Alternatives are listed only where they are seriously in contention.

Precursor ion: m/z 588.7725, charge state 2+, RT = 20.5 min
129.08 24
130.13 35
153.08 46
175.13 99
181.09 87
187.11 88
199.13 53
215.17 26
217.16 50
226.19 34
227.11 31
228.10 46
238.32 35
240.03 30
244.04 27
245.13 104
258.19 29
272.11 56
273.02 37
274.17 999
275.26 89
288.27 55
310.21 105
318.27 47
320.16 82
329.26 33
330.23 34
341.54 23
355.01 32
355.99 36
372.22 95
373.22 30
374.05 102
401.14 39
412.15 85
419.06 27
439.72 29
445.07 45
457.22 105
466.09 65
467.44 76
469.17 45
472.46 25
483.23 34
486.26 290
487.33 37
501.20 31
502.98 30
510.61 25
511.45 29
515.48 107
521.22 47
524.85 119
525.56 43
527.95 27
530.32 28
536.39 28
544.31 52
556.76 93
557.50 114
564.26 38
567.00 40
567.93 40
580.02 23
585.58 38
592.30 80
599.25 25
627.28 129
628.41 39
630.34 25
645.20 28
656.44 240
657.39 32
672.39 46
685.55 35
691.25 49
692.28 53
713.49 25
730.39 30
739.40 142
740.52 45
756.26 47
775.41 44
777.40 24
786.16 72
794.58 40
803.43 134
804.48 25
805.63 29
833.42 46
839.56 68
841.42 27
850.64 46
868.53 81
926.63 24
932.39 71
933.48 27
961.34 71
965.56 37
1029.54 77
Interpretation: M(ox)PEM(ox)AVPDVR [near certain, 99%]
Modified residues: oxidation on M1 and oxidation on M4
Molecular formula: C48H81N13O17S2
Error: -0.9 ppm
Explained intensity: 41%
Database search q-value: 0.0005
Source protein: Periaxin (Prx, O55103)
Residues: 622-631
Neutral mass: 1175.530 Da
Fragment assignments:
  175.13 y_1
  274.17 y_2
  486.26 y_4
  656.44 y_6
  803.43 y_7
  932.39 y_8
  1029.54 y_9
  515.48 y_9++
  245.13 b_2
  374.05 b_3
  521.22 b_4
  592.30 b_5
  691.25 b_6
  372.22 y_3-NH3
  217.16 a_2
  373.22 y_3-NH3 M+1
  487.33 y_4 M+1
  657.39 y_6 M+1
  804.48 y_7 M+1
  933.48 y_8 M+1

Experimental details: The sample was sourced from Mus musculus. Sample conditions: strain: C57BL/6J; material: sciatic nerve myelin fraction (pooled nerves); extract: myelin isolated by sucrose gradient ultracentrifugation. Digestion protease: trypsin. Precursors were fragmented using HCD; instrument: Orbitrap Fusion Lumos. The fragment scans are low resolution (about ±0.5 m/z).